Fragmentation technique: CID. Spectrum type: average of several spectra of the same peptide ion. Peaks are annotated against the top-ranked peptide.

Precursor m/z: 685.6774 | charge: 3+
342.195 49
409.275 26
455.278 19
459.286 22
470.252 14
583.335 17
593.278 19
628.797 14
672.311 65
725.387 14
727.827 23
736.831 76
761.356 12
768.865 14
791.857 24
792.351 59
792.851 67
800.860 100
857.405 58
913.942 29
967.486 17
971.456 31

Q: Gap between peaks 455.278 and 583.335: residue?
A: The spacing comes out at 128.057. That corresponds to glutamine (Q), residue mass 128.059.

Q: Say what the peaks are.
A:
800.860 y14 2+
736.831 y13 2+
792.851 y14-NH3 2+ 13C
672.311 y12 2+
792.351 y14-NH3 2+
857.405 y15 2+
342.195 b3
971.456 y17 2+
913.942 y16 2+
791.857 y14-H2O 2+
727.827 y13-H2O 2+
459.286 y4
593.278 y10 2+
455.278 b4
967.486 y8
583.335 b5
768.865 y14-CH4SO 2+
725.387 y6
628.797 y11 2+
470.252 int. DLIQ

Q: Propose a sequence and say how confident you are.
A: IDLIQESAAM[Oxidation]NQHEAIQK, 99%

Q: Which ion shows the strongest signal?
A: At m/z 800.860: y14 2+, corresponding to the last 14 residues (QESAAMNQHEAIQK), charge 2+.